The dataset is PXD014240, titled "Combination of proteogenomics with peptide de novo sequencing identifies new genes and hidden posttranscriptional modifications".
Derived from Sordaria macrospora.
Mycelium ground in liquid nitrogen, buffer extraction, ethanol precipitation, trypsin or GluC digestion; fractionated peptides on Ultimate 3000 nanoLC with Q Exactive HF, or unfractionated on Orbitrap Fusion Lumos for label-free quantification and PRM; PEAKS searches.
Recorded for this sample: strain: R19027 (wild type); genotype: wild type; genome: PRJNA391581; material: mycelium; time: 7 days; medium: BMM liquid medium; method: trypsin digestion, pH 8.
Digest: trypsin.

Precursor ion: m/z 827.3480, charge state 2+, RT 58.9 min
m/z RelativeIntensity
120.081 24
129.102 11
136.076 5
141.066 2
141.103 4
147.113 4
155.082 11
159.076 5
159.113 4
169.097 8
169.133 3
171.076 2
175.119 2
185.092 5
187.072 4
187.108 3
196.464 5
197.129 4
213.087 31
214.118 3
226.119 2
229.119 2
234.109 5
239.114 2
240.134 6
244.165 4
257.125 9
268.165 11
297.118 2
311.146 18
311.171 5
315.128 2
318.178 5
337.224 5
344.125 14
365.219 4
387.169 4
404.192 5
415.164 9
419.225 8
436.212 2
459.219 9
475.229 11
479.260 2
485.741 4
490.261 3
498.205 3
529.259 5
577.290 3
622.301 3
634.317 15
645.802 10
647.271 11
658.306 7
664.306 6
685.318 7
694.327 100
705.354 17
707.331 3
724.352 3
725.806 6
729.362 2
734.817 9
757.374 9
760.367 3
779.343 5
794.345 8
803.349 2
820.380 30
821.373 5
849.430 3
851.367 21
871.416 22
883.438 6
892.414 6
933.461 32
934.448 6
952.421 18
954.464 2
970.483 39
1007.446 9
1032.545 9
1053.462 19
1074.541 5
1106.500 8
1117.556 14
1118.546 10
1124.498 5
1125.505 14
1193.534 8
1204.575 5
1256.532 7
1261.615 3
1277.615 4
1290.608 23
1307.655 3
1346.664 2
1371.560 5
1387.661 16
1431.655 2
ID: GEPDMATTGFGDAFTH
Match probability: 99%
Mods: none; Precursor mass error: +2.3 ppm; Intensity explained: 16%; Bond coverage: 10 of 15; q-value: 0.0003; Source protein: Uncharacterized protein (SMACR_04591, A0A8S9A4V3); Observed mass: 1652.681 Da
Ion assignments: 120.081: Imm-F, 159.076: a2, 187.072: b2, 239.114: y2-H2O, 257.125: y2, 404.192: y3, 475.229: y4, 647.271: y6, 794.345: y7, 851.367: y8, 952.421: y9, 1053.462: y10, 1124.498: y11